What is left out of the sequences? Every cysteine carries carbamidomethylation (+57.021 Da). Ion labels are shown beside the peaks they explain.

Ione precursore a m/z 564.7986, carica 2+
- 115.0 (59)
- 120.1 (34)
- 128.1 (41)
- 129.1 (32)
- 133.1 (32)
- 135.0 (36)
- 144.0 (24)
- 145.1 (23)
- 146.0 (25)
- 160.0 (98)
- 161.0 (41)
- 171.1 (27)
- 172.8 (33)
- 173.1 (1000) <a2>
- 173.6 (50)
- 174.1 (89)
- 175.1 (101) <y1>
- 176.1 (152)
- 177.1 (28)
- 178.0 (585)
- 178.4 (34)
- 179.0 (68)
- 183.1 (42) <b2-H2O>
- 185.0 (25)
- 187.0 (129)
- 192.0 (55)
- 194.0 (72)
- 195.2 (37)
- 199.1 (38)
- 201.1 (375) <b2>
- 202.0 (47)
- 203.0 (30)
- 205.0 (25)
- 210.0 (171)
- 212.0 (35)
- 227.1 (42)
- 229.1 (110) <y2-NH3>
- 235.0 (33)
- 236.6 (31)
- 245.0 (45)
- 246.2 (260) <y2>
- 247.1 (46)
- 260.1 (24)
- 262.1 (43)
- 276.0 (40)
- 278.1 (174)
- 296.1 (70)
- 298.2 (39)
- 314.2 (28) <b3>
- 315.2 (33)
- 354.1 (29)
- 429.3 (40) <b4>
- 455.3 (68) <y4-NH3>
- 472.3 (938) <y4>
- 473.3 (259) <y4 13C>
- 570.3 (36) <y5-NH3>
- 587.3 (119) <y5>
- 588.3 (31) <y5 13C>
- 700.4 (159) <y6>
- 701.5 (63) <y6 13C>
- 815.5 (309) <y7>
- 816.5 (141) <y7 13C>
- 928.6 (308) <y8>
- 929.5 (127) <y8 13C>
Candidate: SILDIDPEAR (99%)
PTMs: none
Elemental formula: C48H81N13O18
Theoretical neutral mass: 1127.5823 Da
Mass error: +0.3 ppm
Matched intensity: 62%
Bonds covered: 7 of 9
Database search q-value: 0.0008
Measured neutral mass: 1127.583 Da
Order taken from the database: S1-I2, P7-E8

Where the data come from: Digested with trypsin. The fragmentation method was HCD. The fragment scans are low resolution (about ±0.5 m/z).